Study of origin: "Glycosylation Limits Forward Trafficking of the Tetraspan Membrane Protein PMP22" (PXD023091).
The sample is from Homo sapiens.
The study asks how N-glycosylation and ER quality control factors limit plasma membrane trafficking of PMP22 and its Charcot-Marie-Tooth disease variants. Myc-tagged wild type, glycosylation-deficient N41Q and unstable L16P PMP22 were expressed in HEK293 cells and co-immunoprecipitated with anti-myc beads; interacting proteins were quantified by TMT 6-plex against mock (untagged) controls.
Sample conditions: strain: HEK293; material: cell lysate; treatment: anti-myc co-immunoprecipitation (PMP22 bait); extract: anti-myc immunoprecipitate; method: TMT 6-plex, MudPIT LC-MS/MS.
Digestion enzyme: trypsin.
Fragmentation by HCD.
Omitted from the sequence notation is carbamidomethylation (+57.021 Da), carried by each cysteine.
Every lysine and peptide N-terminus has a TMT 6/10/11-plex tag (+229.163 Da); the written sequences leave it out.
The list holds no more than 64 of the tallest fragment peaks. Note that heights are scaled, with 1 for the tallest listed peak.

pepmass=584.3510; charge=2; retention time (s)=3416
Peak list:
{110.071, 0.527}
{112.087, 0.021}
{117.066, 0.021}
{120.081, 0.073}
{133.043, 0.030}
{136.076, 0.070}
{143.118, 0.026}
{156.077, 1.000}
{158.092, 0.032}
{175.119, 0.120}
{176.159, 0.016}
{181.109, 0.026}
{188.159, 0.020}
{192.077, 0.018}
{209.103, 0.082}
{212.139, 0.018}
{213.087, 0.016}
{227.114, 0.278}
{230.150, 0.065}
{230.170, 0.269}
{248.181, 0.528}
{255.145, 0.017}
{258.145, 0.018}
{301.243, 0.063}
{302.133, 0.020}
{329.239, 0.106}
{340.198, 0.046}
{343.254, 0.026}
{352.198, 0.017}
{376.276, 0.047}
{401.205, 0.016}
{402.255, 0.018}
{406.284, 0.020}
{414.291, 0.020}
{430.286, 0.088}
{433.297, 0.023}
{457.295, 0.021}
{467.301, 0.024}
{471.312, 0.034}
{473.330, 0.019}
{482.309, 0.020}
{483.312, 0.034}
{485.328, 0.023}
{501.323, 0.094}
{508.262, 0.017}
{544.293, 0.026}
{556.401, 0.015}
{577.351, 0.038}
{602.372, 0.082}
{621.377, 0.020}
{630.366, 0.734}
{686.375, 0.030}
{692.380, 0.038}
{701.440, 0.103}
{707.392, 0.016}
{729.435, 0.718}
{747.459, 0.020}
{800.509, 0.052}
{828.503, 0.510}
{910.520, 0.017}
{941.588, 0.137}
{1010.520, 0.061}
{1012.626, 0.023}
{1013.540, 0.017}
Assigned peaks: {"y1": 156.077, "y2": 227.114, "y3": 340.198, "b1": 329.239, "b2": 430.286, "b3": 501.323, "b4": 630.366, "b5": 729.435, "b6": 828.503, "b7": 941.588, "b8": 1012.626, "y2-H2O": 209.103, "b3-H2O": 483.312, "a1": 301.243, "a3": 473.330, "a4": 602.372, "a5": 701.440, "a6": 800.509, "internal TAE": 302.133, "internal TAEV": 401.205, "imm(H)": 110.071, "intact tag": 230.170}
Leading candidate: VTAEVVLAH
Conf.: almost certain
Also possible: none
Modifications: only the fixed ones
Calculated monoisotopic mass: 1166.6862 Da
Error: +1.1 ppm
Intensity explained: 74%
Bond coverage: 8 of 8
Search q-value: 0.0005
Protein match: Dolichyl-diphosphooligosaccharide--protein glycosyltransferase subunit 1 (RPN1, P04843)
Organism: Homo sapiens
Cleavage: one end was not made by the enzyme
Order taken from the database: none